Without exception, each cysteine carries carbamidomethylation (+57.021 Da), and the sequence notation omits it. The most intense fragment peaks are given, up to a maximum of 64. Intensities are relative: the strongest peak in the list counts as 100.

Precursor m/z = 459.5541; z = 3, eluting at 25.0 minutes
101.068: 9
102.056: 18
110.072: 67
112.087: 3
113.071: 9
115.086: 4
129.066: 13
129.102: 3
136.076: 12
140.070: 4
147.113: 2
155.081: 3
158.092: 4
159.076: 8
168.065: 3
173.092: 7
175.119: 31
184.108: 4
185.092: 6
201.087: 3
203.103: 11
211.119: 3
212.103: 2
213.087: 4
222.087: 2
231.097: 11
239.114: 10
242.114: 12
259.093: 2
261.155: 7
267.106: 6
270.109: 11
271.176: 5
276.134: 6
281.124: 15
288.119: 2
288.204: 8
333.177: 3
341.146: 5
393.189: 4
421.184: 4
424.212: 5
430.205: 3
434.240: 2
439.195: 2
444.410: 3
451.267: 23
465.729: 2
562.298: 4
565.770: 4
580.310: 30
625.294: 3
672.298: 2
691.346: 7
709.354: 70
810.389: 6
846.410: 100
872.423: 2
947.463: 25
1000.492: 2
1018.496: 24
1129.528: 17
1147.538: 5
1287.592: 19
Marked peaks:
175.119,y1
288.204,y2
451.267,y3
580.310,y4
709.354,y5
846.410,y6
947.463,y7
1018.496,y8
1147.538,y9
129.066,b2
158.092,y1-NH3
271.176,y2-NH3
434.240,y3-NH3
562.298,y4-H2O
691.346,y5-H2O
1000.492,y8-H2O
1129.528,y9-H2O
1287.592,y11-H2O
212.103,b3-H2O
341.146,b4-H2O
155.081,internal AT-H2O
159.076,internal GT
173.092,internal AT
201.087,internal EA
203.103,internal TE-CO
211.119,internal TH-CO
213.087,internal TE-H2O
231.097,internal TE
239.114,internal TH
259.093,internal EE
270.109,internal GTE-H2O
288.119,internal GTE
439.195,internal EATH
102.056,imm(E)
110.072,imm(H)
112.087,imm(R-NH3)
136.076,imm(Y)
Candidate sequences:
1. AGTEATHEEYLR, probability 99%
Modified residues: none | Formula: C58H89N17O22 | Mass error: +2.7 ppm | Explained intensity: 81% | Source protein: Protein translocase subunit SecA (secA, A0AAE6M922) | Residues the ladder does not order: A1-G2

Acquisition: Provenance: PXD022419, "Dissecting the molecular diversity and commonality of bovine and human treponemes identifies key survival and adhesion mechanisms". Conditions of this sample: material: cell pellet. Protein digestion was performed with trypsin. The peptides were measured on Q Exactive.